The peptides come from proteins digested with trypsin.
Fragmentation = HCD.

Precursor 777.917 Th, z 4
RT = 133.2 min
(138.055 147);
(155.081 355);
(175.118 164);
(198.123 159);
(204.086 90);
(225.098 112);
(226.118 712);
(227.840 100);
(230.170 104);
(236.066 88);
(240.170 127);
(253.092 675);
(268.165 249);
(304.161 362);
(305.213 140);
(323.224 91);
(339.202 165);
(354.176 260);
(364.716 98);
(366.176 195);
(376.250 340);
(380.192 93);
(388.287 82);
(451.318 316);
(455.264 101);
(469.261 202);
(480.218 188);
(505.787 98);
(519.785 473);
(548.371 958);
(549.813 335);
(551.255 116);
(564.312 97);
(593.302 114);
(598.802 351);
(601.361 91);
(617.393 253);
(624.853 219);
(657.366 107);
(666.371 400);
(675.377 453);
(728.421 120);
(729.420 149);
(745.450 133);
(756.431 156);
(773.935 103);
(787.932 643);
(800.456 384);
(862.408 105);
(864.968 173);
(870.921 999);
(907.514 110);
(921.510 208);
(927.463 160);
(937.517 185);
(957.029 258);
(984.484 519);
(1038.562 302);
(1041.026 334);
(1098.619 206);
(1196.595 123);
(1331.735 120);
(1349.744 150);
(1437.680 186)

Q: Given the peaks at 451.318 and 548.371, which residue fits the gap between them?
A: Observed difference: 97.053. Matching residue: proline (P). Residue mass: 97.053.

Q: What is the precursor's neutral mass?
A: By the relation M = (m/z − 1.00728) × 4, M is 3107.639 Da.

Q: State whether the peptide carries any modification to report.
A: Yes, the peptide carries a TMTpro tag on the N-terminus, phosphorylation on S22 and a TMTpro tag on K24.

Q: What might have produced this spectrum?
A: [TMTpro]-APQAGAHTPLTPQPGLAPQQQS[Phospho]PK[TMTpro]
Confidence in the match: high

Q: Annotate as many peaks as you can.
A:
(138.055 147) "unknown";
(155.081 355) "internal PG";
(175.118 164) "unknown";
(198.123 159) "internal PQ-CO";
(204.086 90) "unknown";
(225.098 112) "unknown";
(226.118 712) "internal PQ";
(227.840 100) "unknown";
(230.170 104) "unknown";
(236.066 88) "unknown";
(240.170 127) "unknown";
(253.092 675) "unknown";
(268.165 249) "internal PGL";
(304.161 362) "unknown";
(305.213 140) "whole tag";
(323.224 91) "unknown";
(339.202 165) "internal PGLA";
(354.176 260) "internal PQQ";
(364.716 98) "unknown";
(366.176 195) "unknown";
(376.250 340) "b1";
(380.192 93) "internal PQPG";
(388.287 82) "unknown";
(451.318 316) "y1";
(455.264 101) "unknown";
(469.261 202) "b7++";
(480.218 188) "unknown";
(505.787 98) "unknown";
(519.785 473) "b8++";
(548.371 958) "y2";
(549.813 335) "y7-H3PO4++";
(551.255 116) "unknown";
(564.312 97) "internal PQPGLA";
(593.302 114) "unknown";
(598.802 351) "y7++";
(601.361 91) "b3";
(617.393 253) "y3-H3PO4";
(624.853 219) "b10++";
(657.366 107) "unknown";
(666.371 400) "b11-H2O++";
(675.377 453) "b11++";
(728.421 120) "unknown";
(729.420 149) "b5";
(745.450 133) "y4-H3PO4";
(756.431 156) "unknown";
(773.935 103) "unknown";
(787.932 643) "b13++";
(800.456 384) "b6";
(862.408 105) "unknown";
(864.968 173) "b15++";
(870.921 999) "unknown";
(907.514 110) "unknown";
(921.510 208) "b16++";
(927.463 160) "unknown";
(937.517 185) "b7";
(957.029 258) "b17++";
(984.484 519) "unknown";
(1038.562 302) "b8";
(1041.026 334) "unknown";
(1098.619 206) "y7-H3PO4";
(1196.595 123) "y7";
(1331.735 120) "b11-H2O";
(1349.744 150) "b11";
(1437.680 186) "unknown"

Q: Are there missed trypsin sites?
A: No missed sites.

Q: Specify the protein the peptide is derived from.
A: Granule associated Rac and RHOG effector protein 1 (GARRE1, O15063), residues 702 to 725.